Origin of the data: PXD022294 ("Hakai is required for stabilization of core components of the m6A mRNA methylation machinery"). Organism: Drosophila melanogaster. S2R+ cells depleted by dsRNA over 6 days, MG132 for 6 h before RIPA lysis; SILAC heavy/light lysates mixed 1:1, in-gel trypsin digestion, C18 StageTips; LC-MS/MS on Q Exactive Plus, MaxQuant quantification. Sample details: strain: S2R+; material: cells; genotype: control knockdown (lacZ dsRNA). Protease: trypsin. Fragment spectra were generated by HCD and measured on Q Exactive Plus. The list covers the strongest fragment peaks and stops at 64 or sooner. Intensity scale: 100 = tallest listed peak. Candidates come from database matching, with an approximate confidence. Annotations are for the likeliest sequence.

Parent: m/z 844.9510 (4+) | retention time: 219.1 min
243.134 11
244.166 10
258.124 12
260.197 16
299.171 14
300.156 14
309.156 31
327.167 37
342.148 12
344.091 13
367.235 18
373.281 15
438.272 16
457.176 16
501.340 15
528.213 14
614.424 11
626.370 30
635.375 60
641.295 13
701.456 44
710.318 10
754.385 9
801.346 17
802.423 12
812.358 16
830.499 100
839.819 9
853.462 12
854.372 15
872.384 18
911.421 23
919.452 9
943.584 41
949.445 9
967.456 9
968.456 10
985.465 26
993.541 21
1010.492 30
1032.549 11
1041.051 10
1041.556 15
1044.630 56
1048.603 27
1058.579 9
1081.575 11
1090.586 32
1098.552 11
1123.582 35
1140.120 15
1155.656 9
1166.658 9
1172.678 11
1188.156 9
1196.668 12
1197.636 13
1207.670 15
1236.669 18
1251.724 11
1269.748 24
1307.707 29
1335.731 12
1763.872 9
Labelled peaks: 243.134 is LE internal, 260.197 is y2+, 300.156 is DIA internal, 327.167 is b4-H2O+, 342.148 is LC[+125.0477] internal, 344.091 is C[+125.0477]D internal, 373.281 is y3+, 457.176 is LC[+125.0477]D internal, 501.340 is y4+, 528.213 is C[+125.0477]DIA internal, 614.424 is y5+, 626.370 is y11-H2O++, 635.375 is y11++, 701.456 is y6+, 801.346 is b7+, 830.499 is y7+, 854.372 is b8-H2O+, 872.384 is b8+, 943.584 is y8+, 967.456 is b9-H2O+, 968.456 is b9-H2O+ isotope, 985.465 is b9+, 1032.549 is y18-NH3++, 1041.051 is y18++, 1041.556 is y18++ isotope, 1044.630 is y9+, 1081.575 is y19-H2O++, 1090.586 is y19++, 1098.552 is b10+, 1140.120 is y20++, 1155.656 is y10-NH3+, 1188.156 is y21-NH3++, 1196.668 is y21++, 1251.724 is y11-H2O+, 1269.748 is y11+
Possible sequences:
- GSSLC[+125.0477]DIAILVVDIM[+15.9949]HGLEPQTIESIQLLK: high, 99%
Elemental formula: C149H250N36O48S2; Calculated monoisotopic mass: 3375.7670 Da; Intensity explained: 63%; Backbone bonds with an ion: 15 of 29